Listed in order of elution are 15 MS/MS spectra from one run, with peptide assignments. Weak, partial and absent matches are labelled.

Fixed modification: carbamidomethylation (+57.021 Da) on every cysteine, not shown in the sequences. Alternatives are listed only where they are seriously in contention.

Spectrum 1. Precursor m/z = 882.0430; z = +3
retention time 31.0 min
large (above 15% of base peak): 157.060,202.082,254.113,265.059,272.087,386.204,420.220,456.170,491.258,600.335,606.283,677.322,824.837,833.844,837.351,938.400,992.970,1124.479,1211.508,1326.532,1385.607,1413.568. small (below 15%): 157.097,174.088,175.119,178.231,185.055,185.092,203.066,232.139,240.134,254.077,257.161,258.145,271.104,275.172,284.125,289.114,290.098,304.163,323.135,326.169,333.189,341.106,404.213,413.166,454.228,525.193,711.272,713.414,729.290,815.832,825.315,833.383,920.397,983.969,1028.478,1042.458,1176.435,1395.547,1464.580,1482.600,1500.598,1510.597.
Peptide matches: {"SNSSDAPGEESSSET(+79.97)EKEIPVEQK": 0.30, "SNSSDAPGEESSS(+79.97)ETEKEIPVEQK": 0.25, "SNSSDAPGEESS(+79.97)SETEKEIPVEQK": 0.20, "SNSSDAPGEES(+79.97)SSETEKEIPVEQK": 0.15}
Observed mass: 2643.107 Da
Ions assigned (first sequence): 174.09 a2; 185.06 b2-NH3; 202.08 b2; 257.16 y2-H2O; 258.15 y2-NH3; 271.10 b3-H2O; 272.09 b3-NH3; 275.17 y2; 284.13 internal DAP; 289.11 b3; 290.10 internal SSD; 326.17 internal PVE; 386.20 y3-H2O; 404.21 y3; 413.17 internal PGEE; 454.23 internal PVEQ; 600.34 y5; 713.41 y6; 992.97 y18-H3PO4++

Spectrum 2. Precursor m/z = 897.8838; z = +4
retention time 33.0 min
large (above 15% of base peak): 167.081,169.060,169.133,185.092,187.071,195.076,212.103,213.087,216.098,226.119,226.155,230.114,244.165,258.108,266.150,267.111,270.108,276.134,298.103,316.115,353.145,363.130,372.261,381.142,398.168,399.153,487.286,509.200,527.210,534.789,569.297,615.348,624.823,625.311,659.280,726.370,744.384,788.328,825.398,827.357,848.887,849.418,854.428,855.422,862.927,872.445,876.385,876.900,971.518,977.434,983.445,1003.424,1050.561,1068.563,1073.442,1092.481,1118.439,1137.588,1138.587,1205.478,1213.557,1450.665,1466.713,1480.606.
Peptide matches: {"EGETQSGTFEHESQSDFQNSQS(+79.97)PVQEQDKPK": 0.90}
Elemental formula: C145H219N42O63P
Mass error: +2.8 ppm
Explained intensity: 57%
Observed mass: 3587.506 Da
Stretches of unproven order: E1-G2, T4-N19, S20-S22, P30-K31
Ions assigned: 169.06 b2-H2O; 187.07 b2; 212.10 internal TQ-H2O; 216.10 internal QS; 226.16 y2-H2O; 230.11 internal TQ; 244.17 y2; 258.11 internal QE; 267.11 internal EH; 276.13 internal FQ; 298.10 b3-H2O; 316.12 b3; 372.26 y3; 399.15 b4-H2O; 487.29 y4; 527.21 b5-H2O; 534.79 y9++; 569.30 y10-H3PO4++; 615.35 y5; 726.37 y6-H2O; 744.38 y6; 854.43 y7-H2O; 855.42 y7-NH3; 872.45 y7; 971.52 y8; 1050.56 y9-H2O; 1068.56 y9; 1137.59 y10-H3PO4; 1138.59 y10-H3PO4 isotope; 1450.67 y12; 1466.71 y13-H3PO4

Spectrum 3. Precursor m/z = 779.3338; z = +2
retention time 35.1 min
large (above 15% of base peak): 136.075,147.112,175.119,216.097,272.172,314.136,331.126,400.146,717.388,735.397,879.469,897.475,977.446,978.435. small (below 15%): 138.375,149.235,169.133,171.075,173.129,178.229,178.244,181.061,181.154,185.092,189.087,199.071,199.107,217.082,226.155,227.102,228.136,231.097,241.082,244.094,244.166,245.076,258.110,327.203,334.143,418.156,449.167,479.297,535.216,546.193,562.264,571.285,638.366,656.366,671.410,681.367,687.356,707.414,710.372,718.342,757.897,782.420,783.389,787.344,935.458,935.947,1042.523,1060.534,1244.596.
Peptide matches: {"SQDSYPGSPSLS(+79.97)PR": 0.60, "SQDSYPGS(+79.97)PSLSPR": 0.30, "SQDSYPGSPS(+79.97)LSPR": 0.10}
Observed mass: 1556.653 Da
Ions assigned (first sequence): 136.08 immonium Y; 175.12 y1; 199.07 b2-NH3; 216.10 b2; 272.17 y2; 331.13 b3; 400.15 b4-H2O; 418.16 b4; 638.37 y6-H3PO4; 782.42 y8-H3PO4; 879.47 y9-H3PO4; 977.45 y9; 1042.52 y10-H3PO4; 1244.60 y12-H3PO4

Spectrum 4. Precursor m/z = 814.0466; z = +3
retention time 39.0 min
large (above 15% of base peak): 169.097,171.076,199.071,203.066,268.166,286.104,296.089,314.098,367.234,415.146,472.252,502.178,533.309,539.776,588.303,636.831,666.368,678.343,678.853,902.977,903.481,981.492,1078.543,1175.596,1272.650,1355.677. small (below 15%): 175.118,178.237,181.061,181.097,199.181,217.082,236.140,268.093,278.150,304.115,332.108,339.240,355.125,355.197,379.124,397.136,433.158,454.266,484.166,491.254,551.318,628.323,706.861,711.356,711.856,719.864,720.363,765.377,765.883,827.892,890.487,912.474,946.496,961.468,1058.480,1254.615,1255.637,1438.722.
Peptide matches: {"(+42.01)-SSDTSPAVVTT(+79.97)PPPPSMPHKER": 0.80, "(+42.01)-SSDTS(+79.97)PAVVTTPPPPSMPHKER": 0.05}
Observed mass: 2439.118 Da
Ions assigned (first sequence): 169.10 internal PA; 175.12 y1; 199.07 b2-H2O; 203.07 internal SD; 217.08 b2; 268.17 internal PAV; 304.12 a3; 314.10 b3-H2O; 332.11 b3; 355.20 internal SPAV; 367.23 internal PAVV; 415.15 b4-H2O; 433.16 b4; 491.25 y8++; 502.18 b5-H2O; 539.78 y9++; 588.30 y10++; 636.83 y11++; 666.37 y5; 678.34 y12-H3PO4++; 981.49 y8; 1078.54 y9; 1175.60 y10; 1272.65 y11; 1355.68 y12-H3PO4

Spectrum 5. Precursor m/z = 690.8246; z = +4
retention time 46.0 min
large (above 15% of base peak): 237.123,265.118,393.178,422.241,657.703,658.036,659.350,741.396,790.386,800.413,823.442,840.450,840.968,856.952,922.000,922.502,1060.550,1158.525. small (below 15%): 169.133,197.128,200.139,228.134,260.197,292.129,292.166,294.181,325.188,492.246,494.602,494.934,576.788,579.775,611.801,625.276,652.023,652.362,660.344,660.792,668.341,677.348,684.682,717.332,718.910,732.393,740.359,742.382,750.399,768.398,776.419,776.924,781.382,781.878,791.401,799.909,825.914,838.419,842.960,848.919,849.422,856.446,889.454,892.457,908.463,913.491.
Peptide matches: {"KGSISSTQDT(+79.97)PVVVEEDCSLASSKR": 0.20, "KGSIS(+79.97)STQDTPVVVEEDCSLASSKR": 0.15, "KGS(+79.97)ISSTQDTPVVVEEDCSLASSKR": 0.10, "KGSISS(+79.97)TQDTPVVVEEDCSLASSKR": 0.05, "none of these": 0.50}
Observed mass: 2759.269 Da
Ions assigned (first sequence): 228.13 b5-H2O++; 740.36 b14++; 781.38 y14-NH3++; 781.88 y14-NH3++ isotope; 838.42 y15++; 908.46 y8

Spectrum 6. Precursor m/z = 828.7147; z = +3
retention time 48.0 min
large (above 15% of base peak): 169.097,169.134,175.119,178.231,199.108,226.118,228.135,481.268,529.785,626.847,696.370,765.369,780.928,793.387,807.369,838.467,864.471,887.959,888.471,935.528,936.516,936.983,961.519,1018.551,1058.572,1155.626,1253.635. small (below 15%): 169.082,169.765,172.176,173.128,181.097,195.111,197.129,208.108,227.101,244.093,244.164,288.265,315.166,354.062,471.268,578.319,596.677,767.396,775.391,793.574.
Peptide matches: {"(+42.01)-MNSGT(+79.97)PPPSPSGPPPPPAPQPQAR": 0.45, "(+42.01)-MNSGTPPPS(+79.97)PSGPPPPPAPQPQAR": 0.20, "(+42.01)-MNS(+79.97)GTPPPSPSGPPPPPAPQPQAR": 0.15, "none of these": 0.20}
Observed mass: 2483.122 Da
Ions assigned (first sequence): 175.12 y1; 471.27 y4; 481.27 y9++; 529.79 y10++; 578.32 y11++; 626.85 y12++; 696.37 y6; 864.47 y8; 887.96 y18++; 961.52 y9; 1058.57 y10; 1155.63 y11

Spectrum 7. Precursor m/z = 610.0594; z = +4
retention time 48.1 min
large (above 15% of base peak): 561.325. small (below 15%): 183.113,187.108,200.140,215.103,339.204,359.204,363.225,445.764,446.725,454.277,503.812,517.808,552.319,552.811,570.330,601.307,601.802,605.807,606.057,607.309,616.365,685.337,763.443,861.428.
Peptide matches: {"QVGVFSPARS(+79.97)PGTEEAKSPLATK": 0.30, "QVGVFS(+79.97)PARSPGTEEAKSPLATK": 0.20, "none of these": 0.50}
Observed mass: 2436.208 Da
Ions assigned (first sequence): 200.14 a2; 601.31 b6-NH3; 605.81 precursor-NH3++++; 606.06 precursor-NH3++++ isotope; 607.31 y17+++; 616.37 y6; 685.34 y19+++

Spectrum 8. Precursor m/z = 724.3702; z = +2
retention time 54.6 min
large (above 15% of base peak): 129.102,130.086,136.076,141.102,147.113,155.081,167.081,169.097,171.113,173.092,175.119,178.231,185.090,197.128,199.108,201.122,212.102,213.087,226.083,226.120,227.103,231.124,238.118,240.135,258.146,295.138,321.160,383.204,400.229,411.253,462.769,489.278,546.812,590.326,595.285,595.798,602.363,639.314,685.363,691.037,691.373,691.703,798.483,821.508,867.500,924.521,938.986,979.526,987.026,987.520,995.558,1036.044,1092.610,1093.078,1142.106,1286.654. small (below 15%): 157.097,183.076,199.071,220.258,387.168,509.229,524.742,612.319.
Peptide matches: {"LGSPAGS(+79.97)PVLGISGR": 0.99}
Elemental formula: C59H103N18O22P
Mass error: +1.8 ppm
Explained intensity: 36%
Observed mass: 1446.726 Da
Stretches of unproven order: L1-G2, P4-S7, P8-V9, G11-G14
Ions assigned: 171.11 b2; 175.12 y1; 226.12 internal PAG; 240.14 b3-H2O; 258.15 b3; 462.77 y10-H3PO4++; 489.28 y5; 546.81 y12-H3PO4++; 590.33 y13-H3PO4++; 595.80 y12++; 602.36 y6; 639.31 y13++; 798.48 y8; 867.50 y9-H3PO4; 924.52 y10-H3PO4; 995.56 y11-H3PO4; 1092.61 y12-H3PO4

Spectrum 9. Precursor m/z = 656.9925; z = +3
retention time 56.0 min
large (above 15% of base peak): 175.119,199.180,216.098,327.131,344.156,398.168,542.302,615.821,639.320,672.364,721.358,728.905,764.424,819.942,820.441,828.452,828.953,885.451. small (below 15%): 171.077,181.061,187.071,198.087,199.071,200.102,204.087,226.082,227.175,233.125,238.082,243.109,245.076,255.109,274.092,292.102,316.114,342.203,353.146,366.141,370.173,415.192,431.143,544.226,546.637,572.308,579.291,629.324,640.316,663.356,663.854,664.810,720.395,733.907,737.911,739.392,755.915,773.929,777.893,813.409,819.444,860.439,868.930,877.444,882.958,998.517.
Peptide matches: {"TNQAILSQLYQS(+79.97)PNRR": 0.95}
Elemental formula: C80H134N27O29P
Mass error: -1.1 ppm
Explained intensity: 63%
Observed mass: 1967.956 Da
Stretches of unproven order: T1-N2, S7-R15
Ions assigned: 175.12 y1; 198.09 b2-H2O; 199.07 b2-NH3; 199.18 internal IL-CO; 200.10 internal QA; 216.10 b2; 227.18 internal IL; 243.11 internal NQ; 327.13 b3-NH3; 344.16 b3; 398.17 b4-NH3; 415.19 b4; 572.31 y9-H3PO4++; 615.82 y10-H3PO4++; 664.81 y10++; 672.36 y11-H3PO4++; 721.36 y11++; 728.91 y12-H3PO4++; 739.39 y6-H3PO4; 764.42 y13-H3PO4++; 777.89 y12++; 813.41 y13++; 828.45 y14-H3PO4++; 828.95 y14-H3PO4++ isotope; 868.93 y14-NH3++; 877.44 y14++

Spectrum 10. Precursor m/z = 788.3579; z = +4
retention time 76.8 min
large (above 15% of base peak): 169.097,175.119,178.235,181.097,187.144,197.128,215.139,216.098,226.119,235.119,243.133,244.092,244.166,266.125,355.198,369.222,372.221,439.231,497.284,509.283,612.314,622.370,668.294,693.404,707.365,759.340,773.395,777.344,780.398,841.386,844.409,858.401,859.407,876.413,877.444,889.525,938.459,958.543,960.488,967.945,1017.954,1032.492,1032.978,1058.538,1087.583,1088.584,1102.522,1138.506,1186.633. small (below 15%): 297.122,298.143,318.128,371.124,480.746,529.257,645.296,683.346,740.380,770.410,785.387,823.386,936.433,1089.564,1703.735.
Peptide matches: {"LTESMTNVLEGDSMDQDVES(+79.97)PVAIHQPK": 0.85, "none of these": 0.15}
Elemental formula: C128H209N34O52PS2
Mass error: +2.9 ppm
Explained intensity: 38%
Observed mass: 3149.402 Da
Stretches of unproven order: L1-T2, E3-N7, L9-S20, P21-V22, P27-K28
Ions assigned: 187.14 a2; 197.13 b2-H2O; 215.14 b2; 244.17 y2; 318.13 internal TES; 355.20 y3-NH3; 372.22 y3; 509.28 y4; 622.37 y5; 645.30 b6-H2O; 693.40 y6; 759.34 b7-H2O; 777.34 b7; 858.40 b8-H2O; 876.41 b8; 889.53 y8; 958.54 y9-H3PO4; 967.95 y18-H3PO4++; 1087.58 y10-H3PO4; 1088.58 y10-H3PO4 isotope

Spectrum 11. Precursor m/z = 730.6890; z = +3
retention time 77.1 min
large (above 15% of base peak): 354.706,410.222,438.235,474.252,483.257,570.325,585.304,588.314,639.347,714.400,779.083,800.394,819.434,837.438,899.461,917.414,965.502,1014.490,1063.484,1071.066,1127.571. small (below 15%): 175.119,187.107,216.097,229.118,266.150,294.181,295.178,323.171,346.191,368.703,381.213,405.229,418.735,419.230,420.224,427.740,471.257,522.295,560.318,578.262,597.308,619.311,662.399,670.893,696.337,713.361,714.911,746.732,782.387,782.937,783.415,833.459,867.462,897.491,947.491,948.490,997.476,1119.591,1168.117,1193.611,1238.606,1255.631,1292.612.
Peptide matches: {"KLGGDVS(+79.97)PTQIDVSQFGSFK": 0.99}
Elemental formula: C94H149N24O34P
Mass error: +2.1 ppm
Explained intensity: 58%
Observed mass: 2189.045 Da
Stretches of unproven order: K1-D5, S7-T9, F19-K20
Ions assigned: 187.11 internal VS; 216.10 internal SQ; 229.12 internal ID; 294.18 y2; 368.70 b8-H3PO4++; 381.21 y3; 419.23 b9-H3PO4++; 420.22 y4-H2O; 438.24 y4; 471.26 b5; 483.26 b10-H3PO4++; 570.33 b6; 585.30 y5; 597.31 b12-H3PO4++; 619.31 y11-H2O++; 639.35 b7-H3PO4; 696.34 y6-NH3; 713.36 y6; 782.39 y7-H2O; 800.39 y7; 899.46 y8; 917.41 b9-H2O; 965.50 b10-H3PO4; 1014.49 y9; 1063.48 b10; 1127.57 y10; 1193.61 b12-H3PO4; 1238.61 y11-NH3; 1255.63 y11

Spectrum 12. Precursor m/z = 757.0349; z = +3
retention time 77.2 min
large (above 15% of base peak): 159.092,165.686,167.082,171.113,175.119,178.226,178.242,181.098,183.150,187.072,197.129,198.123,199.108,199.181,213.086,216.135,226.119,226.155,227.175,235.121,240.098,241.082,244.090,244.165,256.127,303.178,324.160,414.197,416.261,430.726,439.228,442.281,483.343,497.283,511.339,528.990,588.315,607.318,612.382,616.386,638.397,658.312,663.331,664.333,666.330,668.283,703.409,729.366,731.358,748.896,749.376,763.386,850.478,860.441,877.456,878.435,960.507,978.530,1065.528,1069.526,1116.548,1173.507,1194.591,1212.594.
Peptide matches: {"RLQITPDS(+79.97)NGEQFSSLIQR": 0.85, "RLQIT(+79.97)PDSNGEQFSSLIQR": 0.05}
Elemental formula: C93H154N29O35P
Mass error: -3.1 ppm
Explained intensity: 20%
Observed mass: 2268.083 Da
Stretches of unproven order: R1-I4, P6-E11, S14-L16
Ions assigned (first sequence): 175.12 y1; 303.18 y2; 416.26 y3; 483.34 a4; 511.34 b4; 612.38 b5; 703.41 y6; 850.48 y7; 878.44 b16-H3PO4++; 978.53 y8

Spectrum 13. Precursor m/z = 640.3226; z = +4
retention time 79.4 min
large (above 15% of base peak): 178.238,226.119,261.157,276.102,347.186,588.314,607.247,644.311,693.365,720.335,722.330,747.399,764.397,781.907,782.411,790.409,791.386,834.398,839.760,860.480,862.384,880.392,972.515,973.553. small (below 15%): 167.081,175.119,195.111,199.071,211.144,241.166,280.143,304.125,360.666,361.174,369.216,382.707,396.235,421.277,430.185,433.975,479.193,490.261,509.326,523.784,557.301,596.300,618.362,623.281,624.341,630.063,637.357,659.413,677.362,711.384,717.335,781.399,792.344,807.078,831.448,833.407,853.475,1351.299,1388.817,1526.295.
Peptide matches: {"RGLS(+79.97)LDSAVPEDHQLLGSLTQNK": 0.99}
Elemental formula: C105H177N32O40P
Mass error: +2.9 ppm
Explained intensity: 45%
Observed mass: 2557.261 Da
Stretches of unproven order: R1-D6, S7-A8, P10-E11, D12-Q14, G17-L19, N22-K23
Ions assigned: 195.11 y3++; 261.16 y2; 396.24 b4-H3PO4; 490.26 y4; 509.33 b5-H3PO4; 607.25 internal PEDHQ; 624.34 b6-H3PO4; 677.36 y12++; 711.38 b7-H3PO4; 720.34 internal PEDHQL; 722.33 b6; 747.40 y7; 781.40 y14-H2O++; 781.91 y14-NH3++; 782.41 b8-H3PO4; 790.41 y14++; 792.34 b7-NH3; 860.48 y8; 862.38 b8-H2O; 880.39 b8; 973.55 y9

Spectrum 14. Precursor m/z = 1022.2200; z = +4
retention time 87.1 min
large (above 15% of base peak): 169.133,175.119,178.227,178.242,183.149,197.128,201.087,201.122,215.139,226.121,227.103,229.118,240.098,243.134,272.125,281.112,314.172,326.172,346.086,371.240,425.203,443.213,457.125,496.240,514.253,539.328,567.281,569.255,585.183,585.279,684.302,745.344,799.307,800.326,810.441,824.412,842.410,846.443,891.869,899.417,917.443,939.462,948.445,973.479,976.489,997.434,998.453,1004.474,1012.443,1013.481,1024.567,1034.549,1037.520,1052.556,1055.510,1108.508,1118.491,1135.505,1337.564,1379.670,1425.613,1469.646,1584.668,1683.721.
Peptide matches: {"ELAEAAKEPLPVEQDDDIEVIVDETS(+79.97)DHTEETSPVR": 0.45, "ELAEAAKEPLPVEQDDDIEVIVDET(+79.97)SDHTEETSPVR": 0.40, "none of these": 0.15}
Observed mass: 4084.851 Da
Ions assigned (first sequence): 169.13 internal PV-CO; 175.12 y1; 197.13 internal PV; 201.09 internal AE; 201.12 internal VE-CO; 215.14 a2; 227.10 internal EP; 229.12 internal VE; 243.13 b2; 272.13 internal AEA; 314.17 b3; 326.17 internal PVE; 346.09 internal DDD; 371.24 y3; 425.20 b4-H2O; 443.21 b4; 496.24 b5-H2O; 514.25 b5; 567.28 b6-H2O; 569.26 internal PVEQD; 585.28 b6; 824.41 b8-H2O; 842.41 b8; 939.46 b9; 948.45 y17-H3PO4++; 973.48 b18-H2O++; 997.43 y17++; 1024.57 a10; 1034.55 b10-H2O; 1037.52 y9-H2O; 1052.56 b10; 1055.51 y9; 1118.49 y19++; 1469.65 y13-H3PO4; 1584.67 y14-H3PO4; 1683.72 y15-H3PO4

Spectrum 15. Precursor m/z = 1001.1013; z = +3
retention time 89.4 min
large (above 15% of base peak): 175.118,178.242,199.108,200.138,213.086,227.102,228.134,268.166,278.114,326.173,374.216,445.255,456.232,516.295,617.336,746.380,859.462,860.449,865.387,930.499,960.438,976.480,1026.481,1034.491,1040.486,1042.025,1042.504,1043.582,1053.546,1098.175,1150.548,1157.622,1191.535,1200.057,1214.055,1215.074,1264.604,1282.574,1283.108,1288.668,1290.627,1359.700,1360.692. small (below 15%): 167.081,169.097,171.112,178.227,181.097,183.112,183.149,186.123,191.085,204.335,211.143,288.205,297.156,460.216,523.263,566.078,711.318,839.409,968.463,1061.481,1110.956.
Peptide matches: {"GGLYNS(+79.97)MDSLDS(+79.97)NKAMNLALETAAAQR": 0.45, "GGLYNS(+79.97)MDS(+79.97)LDSNKAMNLALETAAAQR": 0.40, "GGLYNSMDS(+79.97)LDS(+79.97)NKAMNLALETAAAQR": 0.05}
Observed mass: 3000.282 Da
Ions assigned (first sequence): 171.11 internal GL; 175.12 y1; 200.14 a3; 228.13 b3; 278.11 internal YN; 374.22 y3; 445.26 y4; 516.30 y5; 617.34 y6; 746.38 y7; 859.46 y8; 930.50 y9; 1042.50 y19++; 1043.58 y10; 1157.62 y11; 1288.67 y12; 1359.70 y13; 1360.69 y13 isotope

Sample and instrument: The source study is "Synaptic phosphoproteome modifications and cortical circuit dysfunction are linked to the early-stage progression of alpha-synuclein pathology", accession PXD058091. This one is from Mus musculus. Mice were injected in the cortex or striatum with mouse alpha-synuclein preformed fibrils (PFFs) or monomeric alpha-synuclein as control to model early synucleinopathy. Phosphoproteomics of sensorimotor cortex homogenates 3 months post-injection compares PFF- versus monomer-injected animals for each injection site. Experimental condition: strain: C57; material: sensorimotor cortex homogenate; treatment: alpha-synuclein preformed fibrils; time: 3 months post-injection; extract: phosphopeptide enrichment (PolyMAC). Peptides were produced with trypsin as the protease. Spectra were acquired by HCD fragmentation; the instrument was Orbitrap Fusion Lumos.